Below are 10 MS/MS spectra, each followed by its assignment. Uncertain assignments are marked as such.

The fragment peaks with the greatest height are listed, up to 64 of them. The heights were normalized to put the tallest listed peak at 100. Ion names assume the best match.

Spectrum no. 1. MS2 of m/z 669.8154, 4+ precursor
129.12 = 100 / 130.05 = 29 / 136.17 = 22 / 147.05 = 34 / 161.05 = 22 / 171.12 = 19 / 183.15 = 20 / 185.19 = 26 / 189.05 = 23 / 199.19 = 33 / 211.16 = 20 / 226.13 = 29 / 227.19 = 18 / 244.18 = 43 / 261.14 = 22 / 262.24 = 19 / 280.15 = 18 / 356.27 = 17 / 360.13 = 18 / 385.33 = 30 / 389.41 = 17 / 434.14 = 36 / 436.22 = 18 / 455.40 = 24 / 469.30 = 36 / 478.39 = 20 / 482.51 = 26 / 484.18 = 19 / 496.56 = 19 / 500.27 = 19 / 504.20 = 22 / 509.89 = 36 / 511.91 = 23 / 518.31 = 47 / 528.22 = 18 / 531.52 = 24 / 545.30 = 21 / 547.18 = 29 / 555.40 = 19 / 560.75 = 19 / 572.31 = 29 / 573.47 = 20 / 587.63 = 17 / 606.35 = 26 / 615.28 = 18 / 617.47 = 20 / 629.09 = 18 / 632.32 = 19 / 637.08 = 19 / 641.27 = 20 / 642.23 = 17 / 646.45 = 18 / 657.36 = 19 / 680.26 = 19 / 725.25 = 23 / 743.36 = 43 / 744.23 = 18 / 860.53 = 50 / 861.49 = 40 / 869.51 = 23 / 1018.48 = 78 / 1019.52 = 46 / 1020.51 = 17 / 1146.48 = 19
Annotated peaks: 147.05 [y1 +K]; 261.14 [y2 +N]; 606.35 [y5 +SEE]; 1018.48 [y9]; 509.89 [y9^2]; 1146.48 [y10 +K]; 680.26 [y12^2 +LV]; 189.05 [b2 +TS]; 528.22 [b5 +SDH]; 629.09 [b6 +T]; 743.36 [b7 +N]; 129.12 [y1-H2O]; 244.18 [y2-NH3]; 171.12 [b2-H2O]; 725.25 [b7-H2O]; 161.05 [a2]; 744.23 [b7 iso1]; 1019.52 [y9 iso1]
Leading candidate: TSSDHTNPTS[+79.9663]PLLVKPSDLSEENK [0.85]; or TSSDHTNPT[+79.9663]SPLLVKPSDLSEENK [0.15]
Mods: phosphorylation on S10
Calculated mass: 2675.2327 Da

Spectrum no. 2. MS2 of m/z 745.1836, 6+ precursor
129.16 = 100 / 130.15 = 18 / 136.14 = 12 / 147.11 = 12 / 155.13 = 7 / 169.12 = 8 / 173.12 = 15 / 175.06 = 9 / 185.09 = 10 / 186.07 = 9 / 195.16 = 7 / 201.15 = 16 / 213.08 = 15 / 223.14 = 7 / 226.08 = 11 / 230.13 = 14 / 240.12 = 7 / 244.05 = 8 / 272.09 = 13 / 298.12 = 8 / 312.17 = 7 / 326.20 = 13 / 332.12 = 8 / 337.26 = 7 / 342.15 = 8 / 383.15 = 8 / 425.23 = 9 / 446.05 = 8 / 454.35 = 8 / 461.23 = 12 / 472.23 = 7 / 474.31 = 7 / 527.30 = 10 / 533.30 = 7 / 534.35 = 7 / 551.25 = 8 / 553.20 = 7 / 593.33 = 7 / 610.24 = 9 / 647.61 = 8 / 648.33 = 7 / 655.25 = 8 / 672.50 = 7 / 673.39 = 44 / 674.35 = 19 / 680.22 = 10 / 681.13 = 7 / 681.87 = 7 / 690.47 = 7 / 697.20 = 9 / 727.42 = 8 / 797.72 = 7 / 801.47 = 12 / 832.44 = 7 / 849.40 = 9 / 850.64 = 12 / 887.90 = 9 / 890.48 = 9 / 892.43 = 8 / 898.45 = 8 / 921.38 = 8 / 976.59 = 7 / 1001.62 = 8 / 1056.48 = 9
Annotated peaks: none made
Leading candidate: no confident match

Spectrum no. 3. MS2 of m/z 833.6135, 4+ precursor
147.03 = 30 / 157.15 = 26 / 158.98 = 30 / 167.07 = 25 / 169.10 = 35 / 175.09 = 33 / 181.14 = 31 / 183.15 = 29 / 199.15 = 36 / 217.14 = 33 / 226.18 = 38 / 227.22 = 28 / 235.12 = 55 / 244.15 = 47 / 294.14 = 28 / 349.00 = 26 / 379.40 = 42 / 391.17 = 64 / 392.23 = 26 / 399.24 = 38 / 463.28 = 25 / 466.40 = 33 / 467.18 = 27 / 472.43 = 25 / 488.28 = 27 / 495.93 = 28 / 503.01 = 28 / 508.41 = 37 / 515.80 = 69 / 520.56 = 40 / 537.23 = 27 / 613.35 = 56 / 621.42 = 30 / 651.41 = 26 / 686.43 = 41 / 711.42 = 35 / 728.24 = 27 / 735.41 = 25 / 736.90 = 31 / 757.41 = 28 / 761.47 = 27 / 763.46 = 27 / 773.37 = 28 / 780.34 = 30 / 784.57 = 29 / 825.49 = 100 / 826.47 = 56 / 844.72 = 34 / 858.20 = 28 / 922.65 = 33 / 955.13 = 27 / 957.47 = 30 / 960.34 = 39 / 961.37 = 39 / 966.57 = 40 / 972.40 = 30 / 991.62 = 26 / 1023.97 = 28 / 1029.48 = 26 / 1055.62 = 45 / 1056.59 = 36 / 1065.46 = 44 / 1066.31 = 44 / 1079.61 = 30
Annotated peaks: none made
Leading candidate: unassigned

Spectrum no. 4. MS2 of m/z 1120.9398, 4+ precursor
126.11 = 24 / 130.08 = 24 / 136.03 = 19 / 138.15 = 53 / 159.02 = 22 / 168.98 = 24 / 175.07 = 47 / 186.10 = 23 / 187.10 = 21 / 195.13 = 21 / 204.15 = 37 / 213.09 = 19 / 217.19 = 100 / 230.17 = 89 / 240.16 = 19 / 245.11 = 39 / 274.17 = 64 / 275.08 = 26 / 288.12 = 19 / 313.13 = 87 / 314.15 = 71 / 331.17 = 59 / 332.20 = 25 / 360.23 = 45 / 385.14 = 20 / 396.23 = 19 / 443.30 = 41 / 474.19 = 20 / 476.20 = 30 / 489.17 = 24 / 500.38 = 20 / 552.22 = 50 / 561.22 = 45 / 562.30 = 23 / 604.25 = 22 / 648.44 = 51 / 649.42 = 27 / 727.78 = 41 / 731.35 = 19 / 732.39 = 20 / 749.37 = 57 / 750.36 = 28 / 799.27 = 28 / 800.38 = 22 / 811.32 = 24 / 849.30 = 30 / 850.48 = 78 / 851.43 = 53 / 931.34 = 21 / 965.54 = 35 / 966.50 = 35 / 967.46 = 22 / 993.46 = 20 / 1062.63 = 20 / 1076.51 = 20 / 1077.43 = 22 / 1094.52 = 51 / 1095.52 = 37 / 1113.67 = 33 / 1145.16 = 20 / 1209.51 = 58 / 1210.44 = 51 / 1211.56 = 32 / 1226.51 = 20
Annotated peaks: none made
Leading candidate: no peptide assigned

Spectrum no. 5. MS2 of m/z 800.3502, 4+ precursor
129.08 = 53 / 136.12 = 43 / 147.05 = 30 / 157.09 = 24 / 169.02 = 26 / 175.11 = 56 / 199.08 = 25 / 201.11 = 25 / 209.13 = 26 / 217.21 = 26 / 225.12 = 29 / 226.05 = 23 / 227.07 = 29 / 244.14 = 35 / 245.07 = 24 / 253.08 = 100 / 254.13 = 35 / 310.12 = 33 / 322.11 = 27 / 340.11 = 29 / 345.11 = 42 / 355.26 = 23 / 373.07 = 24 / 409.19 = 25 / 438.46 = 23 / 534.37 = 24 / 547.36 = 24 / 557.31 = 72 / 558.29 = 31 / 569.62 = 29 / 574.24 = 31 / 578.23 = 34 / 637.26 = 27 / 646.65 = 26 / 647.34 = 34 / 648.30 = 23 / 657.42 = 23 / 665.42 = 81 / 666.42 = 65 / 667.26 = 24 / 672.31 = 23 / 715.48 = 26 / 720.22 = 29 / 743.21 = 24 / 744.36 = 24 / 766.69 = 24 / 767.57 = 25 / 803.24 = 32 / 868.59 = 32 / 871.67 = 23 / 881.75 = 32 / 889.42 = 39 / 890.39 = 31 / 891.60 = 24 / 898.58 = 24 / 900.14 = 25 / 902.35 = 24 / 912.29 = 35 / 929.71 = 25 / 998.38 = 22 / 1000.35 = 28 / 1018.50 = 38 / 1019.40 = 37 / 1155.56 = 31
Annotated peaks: none made
Leading candidate: unknown

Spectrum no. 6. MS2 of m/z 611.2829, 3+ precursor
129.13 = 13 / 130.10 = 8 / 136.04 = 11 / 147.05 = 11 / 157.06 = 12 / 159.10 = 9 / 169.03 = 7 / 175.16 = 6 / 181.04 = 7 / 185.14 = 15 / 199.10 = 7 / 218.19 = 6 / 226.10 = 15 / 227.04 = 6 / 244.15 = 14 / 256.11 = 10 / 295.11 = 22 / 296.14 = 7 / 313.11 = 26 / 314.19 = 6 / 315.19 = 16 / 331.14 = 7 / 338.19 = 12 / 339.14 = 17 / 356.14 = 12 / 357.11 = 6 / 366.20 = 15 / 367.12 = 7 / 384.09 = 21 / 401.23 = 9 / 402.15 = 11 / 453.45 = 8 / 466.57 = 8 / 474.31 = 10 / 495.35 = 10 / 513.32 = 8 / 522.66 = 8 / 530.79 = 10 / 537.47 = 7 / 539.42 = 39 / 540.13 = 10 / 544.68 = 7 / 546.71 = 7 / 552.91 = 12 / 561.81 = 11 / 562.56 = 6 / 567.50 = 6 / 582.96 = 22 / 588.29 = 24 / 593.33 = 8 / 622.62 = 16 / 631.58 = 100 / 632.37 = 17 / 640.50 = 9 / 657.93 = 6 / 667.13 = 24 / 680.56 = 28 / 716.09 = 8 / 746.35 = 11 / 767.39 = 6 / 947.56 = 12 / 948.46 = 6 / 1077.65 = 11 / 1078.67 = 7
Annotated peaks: 147.05 [y1 +K]; 218.19 [y2 +A]; 315.19 [y3 +P]; 540.13 [y10^2]; 680.56 [y13^2 +PSP]; 716.09 [y14^2 +A]; 244.15 [b2 +EN]; 331.14 [b3 +S]; 402.15 [b4 +A]; 129.13 [y1-H2O]; 767.39 [y8-H3PO4]; 1077.65 [y11-H3PO4]; 582.96 [y12-H3PO4^2]; 226.10 [b2-H2O]; 313.11 [b3-H2O]; 640.50 [b13^2 or y6]
Leading candidate: ENSAAPSPGRPQSAS[+79.9663]PAK [0.90]; or ENSAAPSPGRPQS[+79.9663]ASPAK [0.05]
Mods: phosphorylation on S15
Calculated mass: 1830.8262 Da

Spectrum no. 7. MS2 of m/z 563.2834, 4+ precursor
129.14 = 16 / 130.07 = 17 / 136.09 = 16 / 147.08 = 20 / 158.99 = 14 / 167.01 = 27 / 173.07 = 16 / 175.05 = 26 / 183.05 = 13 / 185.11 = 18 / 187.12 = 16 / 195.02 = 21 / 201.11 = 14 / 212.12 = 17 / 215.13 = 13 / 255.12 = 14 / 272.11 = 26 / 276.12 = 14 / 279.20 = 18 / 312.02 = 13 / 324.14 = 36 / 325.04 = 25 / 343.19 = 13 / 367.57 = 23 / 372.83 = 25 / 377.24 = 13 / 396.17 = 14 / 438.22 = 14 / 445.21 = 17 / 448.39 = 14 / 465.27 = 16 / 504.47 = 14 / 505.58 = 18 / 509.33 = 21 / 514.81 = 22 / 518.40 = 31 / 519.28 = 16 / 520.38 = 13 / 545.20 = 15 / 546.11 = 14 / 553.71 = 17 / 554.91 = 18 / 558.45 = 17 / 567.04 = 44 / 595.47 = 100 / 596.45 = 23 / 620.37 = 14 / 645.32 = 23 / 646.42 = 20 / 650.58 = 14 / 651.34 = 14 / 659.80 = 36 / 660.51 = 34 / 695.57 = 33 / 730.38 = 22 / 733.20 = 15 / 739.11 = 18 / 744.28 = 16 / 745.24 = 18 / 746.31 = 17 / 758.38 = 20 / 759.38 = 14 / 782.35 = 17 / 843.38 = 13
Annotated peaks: none made
Leading candidate: no confident match

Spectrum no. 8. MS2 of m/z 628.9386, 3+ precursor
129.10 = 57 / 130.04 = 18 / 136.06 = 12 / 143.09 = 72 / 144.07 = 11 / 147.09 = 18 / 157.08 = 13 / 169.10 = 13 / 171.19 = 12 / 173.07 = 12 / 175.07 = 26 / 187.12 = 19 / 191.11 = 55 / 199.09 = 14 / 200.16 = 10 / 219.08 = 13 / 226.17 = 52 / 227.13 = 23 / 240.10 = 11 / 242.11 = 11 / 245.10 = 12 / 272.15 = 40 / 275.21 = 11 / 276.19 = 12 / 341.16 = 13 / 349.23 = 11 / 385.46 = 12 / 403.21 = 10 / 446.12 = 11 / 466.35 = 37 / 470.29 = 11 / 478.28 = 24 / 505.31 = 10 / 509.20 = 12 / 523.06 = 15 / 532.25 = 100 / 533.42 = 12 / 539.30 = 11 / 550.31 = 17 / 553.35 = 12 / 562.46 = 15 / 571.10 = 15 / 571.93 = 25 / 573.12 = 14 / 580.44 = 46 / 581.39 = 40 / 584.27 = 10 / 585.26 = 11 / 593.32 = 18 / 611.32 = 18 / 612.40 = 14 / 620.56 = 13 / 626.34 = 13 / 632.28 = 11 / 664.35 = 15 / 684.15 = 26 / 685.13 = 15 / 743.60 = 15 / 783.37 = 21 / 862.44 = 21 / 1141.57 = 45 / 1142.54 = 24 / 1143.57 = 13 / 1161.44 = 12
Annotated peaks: 175.07 [y1 +R]; 349.23 [y3 +SS]; 478.28 [y4 +E]; 593.32 [y5 +D]; 664.35 [y6 +A]; 862.44 [y8 +PT]; 571.93 [y10^2 +LS[+79.9663]]; 620.56 [y11^2 +P]; 219.08 [b2 +SM]; 466.35 [y9-H3PO4^2]; 1141.57 [y11-H3PO4]; 403.21 [b4-H2O]; 562.46 [b11-H3PO4^2]; 191.11 [a2]; 611.32 [b11^2 or y11-H2O^2]
Leading candidate: SMSDPKPLS[+79.9663]PTADESSR [0.95]
Mods: phosphorylation on S9
Calculated mass: 1883.7972 Da

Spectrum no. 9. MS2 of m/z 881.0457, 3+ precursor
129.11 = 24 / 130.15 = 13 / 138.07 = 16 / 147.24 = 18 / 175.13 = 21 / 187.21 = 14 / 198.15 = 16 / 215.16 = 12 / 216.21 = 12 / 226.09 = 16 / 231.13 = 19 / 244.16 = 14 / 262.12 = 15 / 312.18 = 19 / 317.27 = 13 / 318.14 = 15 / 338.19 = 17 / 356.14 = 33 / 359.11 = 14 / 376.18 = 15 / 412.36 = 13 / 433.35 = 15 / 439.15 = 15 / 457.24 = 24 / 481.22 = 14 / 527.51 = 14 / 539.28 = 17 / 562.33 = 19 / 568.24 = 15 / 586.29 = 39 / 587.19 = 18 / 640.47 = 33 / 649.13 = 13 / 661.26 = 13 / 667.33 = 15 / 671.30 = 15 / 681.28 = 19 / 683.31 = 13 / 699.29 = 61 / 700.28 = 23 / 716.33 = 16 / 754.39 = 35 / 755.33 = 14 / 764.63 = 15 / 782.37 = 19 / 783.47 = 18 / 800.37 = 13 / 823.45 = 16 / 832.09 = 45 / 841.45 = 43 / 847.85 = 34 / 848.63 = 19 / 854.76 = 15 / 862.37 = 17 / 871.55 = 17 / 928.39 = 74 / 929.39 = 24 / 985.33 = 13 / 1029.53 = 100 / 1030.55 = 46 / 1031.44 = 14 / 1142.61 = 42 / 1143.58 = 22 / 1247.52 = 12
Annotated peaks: none made
Leading candidate: not identified

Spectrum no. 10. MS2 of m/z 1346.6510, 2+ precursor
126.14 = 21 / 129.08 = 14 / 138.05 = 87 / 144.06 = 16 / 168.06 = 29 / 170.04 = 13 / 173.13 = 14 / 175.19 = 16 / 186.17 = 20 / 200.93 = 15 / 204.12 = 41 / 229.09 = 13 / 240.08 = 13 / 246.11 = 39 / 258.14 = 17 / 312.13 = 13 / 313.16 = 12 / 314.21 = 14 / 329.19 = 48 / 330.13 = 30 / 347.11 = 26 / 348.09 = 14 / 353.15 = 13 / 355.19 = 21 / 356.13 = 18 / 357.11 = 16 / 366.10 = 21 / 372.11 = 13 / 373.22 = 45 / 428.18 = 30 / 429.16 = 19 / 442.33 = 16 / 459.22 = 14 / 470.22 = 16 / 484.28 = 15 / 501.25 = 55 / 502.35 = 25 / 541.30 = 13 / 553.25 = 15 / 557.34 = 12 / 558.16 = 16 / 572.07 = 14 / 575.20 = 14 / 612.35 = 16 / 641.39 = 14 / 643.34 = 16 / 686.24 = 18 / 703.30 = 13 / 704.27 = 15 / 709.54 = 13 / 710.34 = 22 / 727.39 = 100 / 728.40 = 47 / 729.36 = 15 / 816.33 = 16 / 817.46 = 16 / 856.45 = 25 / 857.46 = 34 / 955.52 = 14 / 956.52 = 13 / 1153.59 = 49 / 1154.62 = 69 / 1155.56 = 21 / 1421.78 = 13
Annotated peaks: none made
Leading candidate: unassigned

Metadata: Species sampled: Mus musculus. The mass spectrometer was Orbitrap Fusion Lumos. Expect fragment mass errors of up to 0.5 m/z.